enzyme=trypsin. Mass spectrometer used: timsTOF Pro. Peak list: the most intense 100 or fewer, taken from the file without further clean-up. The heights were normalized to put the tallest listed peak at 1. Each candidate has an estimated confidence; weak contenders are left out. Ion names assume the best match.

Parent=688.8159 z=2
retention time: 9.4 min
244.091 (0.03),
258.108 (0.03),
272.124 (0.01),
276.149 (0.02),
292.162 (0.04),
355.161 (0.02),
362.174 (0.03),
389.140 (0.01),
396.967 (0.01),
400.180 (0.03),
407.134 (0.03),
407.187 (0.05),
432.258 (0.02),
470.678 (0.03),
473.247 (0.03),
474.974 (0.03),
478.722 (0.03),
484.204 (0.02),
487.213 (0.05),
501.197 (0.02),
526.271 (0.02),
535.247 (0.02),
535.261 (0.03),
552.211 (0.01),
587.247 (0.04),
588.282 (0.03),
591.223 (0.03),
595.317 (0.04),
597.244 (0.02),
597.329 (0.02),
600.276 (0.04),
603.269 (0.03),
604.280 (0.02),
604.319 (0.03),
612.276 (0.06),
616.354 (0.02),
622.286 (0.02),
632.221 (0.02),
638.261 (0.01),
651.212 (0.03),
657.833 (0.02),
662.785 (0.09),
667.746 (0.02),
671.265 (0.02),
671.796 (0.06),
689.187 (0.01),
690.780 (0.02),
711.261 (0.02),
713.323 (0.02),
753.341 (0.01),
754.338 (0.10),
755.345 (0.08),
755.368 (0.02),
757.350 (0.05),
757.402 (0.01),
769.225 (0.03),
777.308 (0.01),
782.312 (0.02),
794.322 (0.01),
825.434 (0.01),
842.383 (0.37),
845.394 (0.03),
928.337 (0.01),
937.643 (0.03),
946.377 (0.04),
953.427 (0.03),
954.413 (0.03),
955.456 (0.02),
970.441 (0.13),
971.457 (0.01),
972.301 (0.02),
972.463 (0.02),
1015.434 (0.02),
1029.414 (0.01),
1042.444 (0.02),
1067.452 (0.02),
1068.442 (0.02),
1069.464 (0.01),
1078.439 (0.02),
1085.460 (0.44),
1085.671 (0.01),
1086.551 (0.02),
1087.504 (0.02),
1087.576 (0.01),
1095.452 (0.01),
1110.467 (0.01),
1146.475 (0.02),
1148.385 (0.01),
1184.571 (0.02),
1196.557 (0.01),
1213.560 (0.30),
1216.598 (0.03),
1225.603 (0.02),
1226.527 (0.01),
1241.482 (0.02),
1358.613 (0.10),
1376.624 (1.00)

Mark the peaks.
432.258	y4
595.317	y5 +Y
842.383	y7 +SC[Carbamidomethyl]
970.441	y8 +Q
1085.460	y9 +D
1213.560	y10 +K
292.162	b2 +YK
407.187	b3 +D
535.247	b4 +Q
622.286	b5 +S
782.312	b6 +C[Carbamidomethyl]
953.427	y8-NH3
1067.452	y9-H2O
1068.442	y9-NH3
1196.557	y10-NH3
604.280	b5-H2O
928.337	b7-NH3
1029.414	b8-NH3
1376.624	precursor

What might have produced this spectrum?
- YKDQSC[Carbamidomethyl]YTVGR [confident]

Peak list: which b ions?
b2, b3, b4, b5 and b6.

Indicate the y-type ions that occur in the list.
y4, y5, y7, y8, y9 and y10.